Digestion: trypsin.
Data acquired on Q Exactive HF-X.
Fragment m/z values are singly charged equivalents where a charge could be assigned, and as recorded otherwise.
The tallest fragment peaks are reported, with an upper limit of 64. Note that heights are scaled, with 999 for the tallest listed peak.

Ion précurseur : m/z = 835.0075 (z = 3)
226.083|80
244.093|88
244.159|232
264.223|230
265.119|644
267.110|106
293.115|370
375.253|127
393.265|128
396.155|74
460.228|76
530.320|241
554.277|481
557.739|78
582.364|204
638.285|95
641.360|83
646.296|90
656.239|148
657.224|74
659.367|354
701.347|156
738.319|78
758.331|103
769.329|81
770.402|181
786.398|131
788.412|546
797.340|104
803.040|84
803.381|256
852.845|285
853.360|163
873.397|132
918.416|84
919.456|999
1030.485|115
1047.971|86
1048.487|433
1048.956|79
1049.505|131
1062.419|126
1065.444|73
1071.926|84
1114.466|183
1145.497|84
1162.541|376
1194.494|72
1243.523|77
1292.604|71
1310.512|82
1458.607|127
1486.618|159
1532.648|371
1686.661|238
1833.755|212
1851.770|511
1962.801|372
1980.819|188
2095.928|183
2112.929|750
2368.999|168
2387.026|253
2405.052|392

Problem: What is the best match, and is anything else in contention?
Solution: YEK(+4.03)EFGDGS(+79.97)DENEMEEHELK(+4.03) 99%

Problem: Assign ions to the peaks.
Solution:
  264.223 y2
  393.265 y3
  530.320 y4
  659.367 y5
  788.412 y6
  919.456 y7
  460.228 y7 2+
  1048.487 y8
  1162.541 y9
  646.296 y10 2+
  293.115 b2
  554.277 b4
  701.347 b5
  873.397 b7
  375.253 y3-H2O
  641.360 y5-H2O
  770.402 y6-H2O
  1030.485 y8-H2O
  738.319 y12-H3PO4 2+
  1532.648 y13-H3PO4
  852.845 y15-H3PO4 2+
  1851.770 y16-H3PO4
  1980.819 y17-H3PO4
  2112.929 y18-H3PO4
  1114.466 b10-H3PO4
  557.739 b10-H3PO4 2+
  1243.523 b11-H3PO4
  265.119 a2
  226.083 int EN-H2O
  244.093 int EN
  267.110 int EH
  396.155 int EEH

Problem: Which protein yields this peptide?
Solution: DnaJ homolog subfamily C member 21 (DNAJC21, Q5F1R6), residues 275 to 294.